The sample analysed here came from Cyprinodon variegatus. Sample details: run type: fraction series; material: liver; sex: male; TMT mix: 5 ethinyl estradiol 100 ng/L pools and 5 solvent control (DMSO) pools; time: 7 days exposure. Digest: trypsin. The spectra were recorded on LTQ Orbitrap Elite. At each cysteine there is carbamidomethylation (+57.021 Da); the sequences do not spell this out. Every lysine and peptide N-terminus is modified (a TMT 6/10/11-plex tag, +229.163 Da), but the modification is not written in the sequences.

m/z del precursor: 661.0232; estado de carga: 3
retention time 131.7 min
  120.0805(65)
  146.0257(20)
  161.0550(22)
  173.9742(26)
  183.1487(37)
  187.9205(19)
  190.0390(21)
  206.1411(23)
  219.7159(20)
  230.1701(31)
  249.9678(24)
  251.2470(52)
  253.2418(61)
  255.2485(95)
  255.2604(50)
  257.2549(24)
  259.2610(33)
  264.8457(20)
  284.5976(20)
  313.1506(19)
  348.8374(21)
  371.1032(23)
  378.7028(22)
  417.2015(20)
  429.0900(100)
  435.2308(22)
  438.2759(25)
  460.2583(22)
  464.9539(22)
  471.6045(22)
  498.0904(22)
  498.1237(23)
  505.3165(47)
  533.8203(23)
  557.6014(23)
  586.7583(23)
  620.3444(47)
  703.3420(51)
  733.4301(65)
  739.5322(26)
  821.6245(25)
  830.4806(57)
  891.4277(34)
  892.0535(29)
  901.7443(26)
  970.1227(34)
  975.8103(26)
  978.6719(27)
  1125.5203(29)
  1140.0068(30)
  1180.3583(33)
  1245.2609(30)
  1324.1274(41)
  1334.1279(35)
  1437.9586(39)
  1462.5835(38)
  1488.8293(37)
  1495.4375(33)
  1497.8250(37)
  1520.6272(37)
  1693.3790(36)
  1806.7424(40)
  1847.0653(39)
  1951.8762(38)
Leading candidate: TEQDTSLFPLDEK [confident]
Formula: C82[13C]8H143N17[15N]2O30
Backbone bonds with an ion: 7 of 12
Protein match: glutamine--fructose-6-phosphate transaminase (isomerizing) (A0A3Q2FRW6)
Organism: Cyprinodon variegatus
Residues whose order the peaks leave open: T1-E2, Q3-D4, T5-S6, L7-F8, E12-K13
Fragment ions:
ion	m/z
y2	505.32
y3	620.34
y4	733.43
y5	830.48
b2	460.26
b4	703.34
b6	891.43
imm. F	120.08
whole tag	230.17